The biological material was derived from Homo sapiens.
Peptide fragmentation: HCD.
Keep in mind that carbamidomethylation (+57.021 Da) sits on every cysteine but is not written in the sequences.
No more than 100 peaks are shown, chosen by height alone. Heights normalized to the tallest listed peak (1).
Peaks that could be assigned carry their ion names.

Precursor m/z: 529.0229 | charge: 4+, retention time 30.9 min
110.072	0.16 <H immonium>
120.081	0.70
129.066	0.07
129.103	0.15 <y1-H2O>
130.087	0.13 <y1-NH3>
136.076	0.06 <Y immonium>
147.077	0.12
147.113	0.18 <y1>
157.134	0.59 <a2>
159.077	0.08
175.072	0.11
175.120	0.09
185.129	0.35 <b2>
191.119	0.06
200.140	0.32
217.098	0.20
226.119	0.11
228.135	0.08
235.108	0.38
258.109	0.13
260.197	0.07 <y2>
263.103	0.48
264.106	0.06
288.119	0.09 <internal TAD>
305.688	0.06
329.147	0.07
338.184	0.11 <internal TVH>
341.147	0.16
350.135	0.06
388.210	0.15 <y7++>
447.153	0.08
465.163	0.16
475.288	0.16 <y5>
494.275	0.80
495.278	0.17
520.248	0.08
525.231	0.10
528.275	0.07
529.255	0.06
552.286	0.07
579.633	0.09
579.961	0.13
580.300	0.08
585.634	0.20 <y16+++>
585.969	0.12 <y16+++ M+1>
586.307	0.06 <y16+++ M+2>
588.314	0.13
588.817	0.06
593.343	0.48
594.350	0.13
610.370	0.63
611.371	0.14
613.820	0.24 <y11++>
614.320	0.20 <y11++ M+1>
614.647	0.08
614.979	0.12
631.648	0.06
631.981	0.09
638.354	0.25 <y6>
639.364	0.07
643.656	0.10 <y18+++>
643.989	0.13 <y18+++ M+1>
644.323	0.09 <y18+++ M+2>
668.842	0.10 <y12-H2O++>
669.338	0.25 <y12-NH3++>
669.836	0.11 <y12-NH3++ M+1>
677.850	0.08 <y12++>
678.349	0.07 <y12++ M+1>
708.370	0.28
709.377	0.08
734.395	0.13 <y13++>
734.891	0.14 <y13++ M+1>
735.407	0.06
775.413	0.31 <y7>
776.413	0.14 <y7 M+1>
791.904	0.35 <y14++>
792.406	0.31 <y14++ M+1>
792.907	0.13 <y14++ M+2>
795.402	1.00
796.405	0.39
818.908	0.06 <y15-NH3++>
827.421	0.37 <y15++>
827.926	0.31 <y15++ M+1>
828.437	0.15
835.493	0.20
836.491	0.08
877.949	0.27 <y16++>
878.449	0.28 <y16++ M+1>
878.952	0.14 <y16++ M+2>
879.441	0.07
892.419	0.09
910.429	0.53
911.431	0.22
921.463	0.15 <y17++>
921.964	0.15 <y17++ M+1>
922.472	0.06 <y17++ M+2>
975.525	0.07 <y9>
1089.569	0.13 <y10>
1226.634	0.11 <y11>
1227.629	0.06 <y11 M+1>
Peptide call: LASSTADIQHNTVHYGSALK
Confidence: 0.99
Alternatives: nothing close
Share of listed intensity explained: 43%
Bond coverage: 15 of 19
Protein: Carbohydrate sulfotransferase 8 (CHST8, Q9H2A9)
Taxon: Homo sapiens
Order taken from the database: L1-A2, T12-V13, G16-A18